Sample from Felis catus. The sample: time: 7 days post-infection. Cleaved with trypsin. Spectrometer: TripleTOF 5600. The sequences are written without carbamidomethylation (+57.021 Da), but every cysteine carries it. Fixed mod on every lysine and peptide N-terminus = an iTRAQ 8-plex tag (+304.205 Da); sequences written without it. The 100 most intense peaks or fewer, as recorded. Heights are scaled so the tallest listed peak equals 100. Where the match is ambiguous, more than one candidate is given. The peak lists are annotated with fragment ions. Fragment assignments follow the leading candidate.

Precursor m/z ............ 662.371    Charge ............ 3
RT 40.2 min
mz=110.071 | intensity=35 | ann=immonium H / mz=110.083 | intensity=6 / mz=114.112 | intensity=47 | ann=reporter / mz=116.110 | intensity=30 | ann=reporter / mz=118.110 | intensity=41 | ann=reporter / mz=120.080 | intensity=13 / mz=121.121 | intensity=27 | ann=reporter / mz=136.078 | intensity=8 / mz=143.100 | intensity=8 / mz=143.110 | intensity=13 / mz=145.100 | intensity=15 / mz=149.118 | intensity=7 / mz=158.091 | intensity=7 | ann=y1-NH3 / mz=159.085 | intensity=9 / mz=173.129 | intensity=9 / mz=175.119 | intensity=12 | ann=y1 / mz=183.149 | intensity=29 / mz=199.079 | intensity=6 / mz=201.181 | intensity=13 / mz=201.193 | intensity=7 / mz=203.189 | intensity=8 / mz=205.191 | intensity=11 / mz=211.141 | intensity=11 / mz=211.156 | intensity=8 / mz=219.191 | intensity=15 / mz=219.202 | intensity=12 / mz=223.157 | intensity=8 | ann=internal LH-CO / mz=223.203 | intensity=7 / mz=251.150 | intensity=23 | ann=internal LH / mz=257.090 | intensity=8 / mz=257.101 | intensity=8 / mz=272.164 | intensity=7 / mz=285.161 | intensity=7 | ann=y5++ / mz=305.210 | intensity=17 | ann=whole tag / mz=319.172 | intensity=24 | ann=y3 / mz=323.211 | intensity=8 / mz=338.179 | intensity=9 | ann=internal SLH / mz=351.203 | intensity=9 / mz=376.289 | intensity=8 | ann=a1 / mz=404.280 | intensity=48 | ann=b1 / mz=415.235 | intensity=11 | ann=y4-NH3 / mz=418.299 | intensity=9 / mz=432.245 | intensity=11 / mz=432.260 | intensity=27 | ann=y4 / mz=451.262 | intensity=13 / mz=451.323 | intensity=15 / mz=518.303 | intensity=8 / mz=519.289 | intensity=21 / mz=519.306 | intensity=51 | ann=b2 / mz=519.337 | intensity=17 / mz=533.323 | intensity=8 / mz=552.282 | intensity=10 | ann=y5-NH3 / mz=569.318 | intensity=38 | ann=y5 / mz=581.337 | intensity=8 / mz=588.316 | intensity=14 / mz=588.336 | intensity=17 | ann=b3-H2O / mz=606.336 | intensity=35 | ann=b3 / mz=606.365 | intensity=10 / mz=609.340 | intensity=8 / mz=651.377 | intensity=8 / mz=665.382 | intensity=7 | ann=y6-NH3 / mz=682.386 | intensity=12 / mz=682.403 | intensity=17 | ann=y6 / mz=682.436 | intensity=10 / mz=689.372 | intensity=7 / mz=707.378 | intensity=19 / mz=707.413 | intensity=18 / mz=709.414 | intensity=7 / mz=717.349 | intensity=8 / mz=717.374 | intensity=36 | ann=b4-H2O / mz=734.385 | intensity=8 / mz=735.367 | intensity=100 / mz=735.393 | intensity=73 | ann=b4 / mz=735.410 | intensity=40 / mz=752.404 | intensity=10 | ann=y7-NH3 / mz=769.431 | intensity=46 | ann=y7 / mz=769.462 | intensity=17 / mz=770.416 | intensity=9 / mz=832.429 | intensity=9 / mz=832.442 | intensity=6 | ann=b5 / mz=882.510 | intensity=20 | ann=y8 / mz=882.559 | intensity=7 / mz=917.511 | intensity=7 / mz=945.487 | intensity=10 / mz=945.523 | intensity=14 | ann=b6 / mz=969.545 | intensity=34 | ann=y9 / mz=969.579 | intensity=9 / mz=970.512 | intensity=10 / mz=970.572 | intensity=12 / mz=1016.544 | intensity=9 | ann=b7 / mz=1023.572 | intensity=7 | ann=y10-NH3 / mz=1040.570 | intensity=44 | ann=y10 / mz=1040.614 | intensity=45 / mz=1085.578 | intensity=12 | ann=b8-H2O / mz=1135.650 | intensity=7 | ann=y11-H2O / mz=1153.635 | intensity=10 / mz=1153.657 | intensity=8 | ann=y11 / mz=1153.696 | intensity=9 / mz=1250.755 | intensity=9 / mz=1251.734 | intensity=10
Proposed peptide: VDSEPLASLSLHLGSR
ID confidence: 99%
Modified residues: only the fixed ones
Theoretical neutral mass: 1984.0896 Da
Intensity explained: 52%
Cleavages seen: 14 of 15
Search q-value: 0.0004
Protein match: Sialic acid binding Ig like lectin 1 (SIGLEC1, A0ABI7YHE5)
Protein's organism: Felis catus
Precursor neutral mass: 1984.091 Da
Order taken from the database: G14-S15